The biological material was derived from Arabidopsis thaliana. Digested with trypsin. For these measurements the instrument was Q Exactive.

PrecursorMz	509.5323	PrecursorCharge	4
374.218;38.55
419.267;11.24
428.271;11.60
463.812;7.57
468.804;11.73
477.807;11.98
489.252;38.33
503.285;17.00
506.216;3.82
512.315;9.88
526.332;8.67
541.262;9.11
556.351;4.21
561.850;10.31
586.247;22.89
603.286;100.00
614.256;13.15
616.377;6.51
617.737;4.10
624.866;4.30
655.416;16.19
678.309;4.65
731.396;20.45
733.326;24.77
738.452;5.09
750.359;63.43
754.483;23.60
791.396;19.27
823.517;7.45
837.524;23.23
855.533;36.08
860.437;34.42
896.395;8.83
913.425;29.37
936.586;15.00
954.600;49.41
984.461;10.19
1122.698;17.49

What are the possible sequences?
  KIKDAVVTVPAYFNDAQR (secure)

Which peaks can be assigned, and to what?
y3: 374.218
b8-H2O(2+): 419.267
b8(2+): 428.271
b9-H2O(2+): 468.804
b9(2+): 477.807
y4: 489.252
b10(2+): 526.332
y9(2+): 541.262
b5: 556.351
b11(2+): 561.850
y5: 603.286
b6: 655.416
y6-NH3: 733.326
y6: 750.359
b7: 754.483
b8-H2O: 837.524
b8: 855.533
y7-NH3: 896.395
y7: 913.425
b9-H2O: 936.586
b9: 954.600
y8: 984.461
b11: 1122.698

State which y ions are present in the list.
y3, y4, y5, y6, y7, y8 and y9.